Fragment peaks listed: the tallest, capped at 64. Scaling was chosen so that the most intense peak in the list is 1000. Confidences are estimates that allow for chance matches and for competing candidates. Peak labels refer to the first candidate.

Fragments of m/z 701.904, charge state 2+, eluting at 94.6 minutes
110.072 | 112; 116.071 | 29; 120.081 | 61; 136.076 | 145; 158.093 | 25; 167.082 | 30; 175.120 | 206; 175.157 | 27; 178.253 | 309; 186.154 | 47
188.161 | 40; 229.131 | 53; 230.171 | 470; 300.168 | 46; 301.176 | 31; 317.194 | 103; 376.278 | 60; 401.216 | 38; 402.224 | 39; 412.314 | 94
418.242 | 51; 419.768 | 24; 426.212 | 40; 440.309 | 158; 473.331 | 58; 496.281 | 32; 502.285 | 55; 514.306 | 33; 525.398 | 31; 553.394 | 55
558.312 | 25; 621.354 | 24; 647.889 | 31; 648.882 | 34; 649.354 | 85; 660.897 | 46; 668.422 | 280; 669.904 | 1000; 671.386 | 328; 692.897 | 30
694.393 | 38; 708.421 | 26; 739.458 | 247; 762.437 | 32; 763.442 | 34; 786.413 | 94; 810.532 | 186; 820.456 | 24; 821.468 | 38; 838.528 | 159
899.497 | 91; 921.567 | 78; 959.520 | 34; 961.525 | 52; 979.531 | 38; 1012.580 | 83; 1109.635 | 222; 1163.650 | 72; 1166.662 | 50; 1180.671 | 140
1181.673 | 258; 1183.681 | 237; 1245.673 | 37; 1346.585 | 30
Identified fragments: 175.12 (y1 +R), 317.19 (y3 +AA), 418.24 (y4 +T), 440.31 (b2 +(tmt)-PL), 553.39 (b3 +I), 668.42 (b4 +D), 739.46 (b5 +A), 838.53 (b6 +V), 158.09 (y1-NH3), 229.13 (y2-NH3), 300.17 (y3-NH3), 401.22 (y4-NH3), 671.39 (y7-CH4SO), 786.41 (y8-CH4SO), 899.50 (y9-CH4SO), 1012.58 (y10-CH4SO), 921.57 (b7-CH4SO), 412.31 (a2), 525.40 (a3), 810.53 (a6), 669.90 (precursor-CH4SO²⁺), 692.90 (precursor-H2O²⁺), 230.17 (whole tag)
Shortlist: {"(tmt)-PLIDAVM(ox)TAAR": 0.99}
Calculated monoisotopic mass: 1401.7853 Da
Intensity explained: 58%
Protein match: Aldehyde oxidase and xanthine dehydrogenase molybdopterin binding (Dhaf_3146, B8G1B6)
Precursor neutral mass: 1401.793 Da

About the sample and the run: This sample is of Desulfitobacterium hafniense DCB-2 origin. Conditions of this sample: strain: DCB-2; material: cells; extract: OFF-Gel peptide fraction; fraction: 05. Cleavage enzyme: trypsin. Peptides were fragmented with HCD and the spectra were recorded on Orbitrap Fusion Lumos.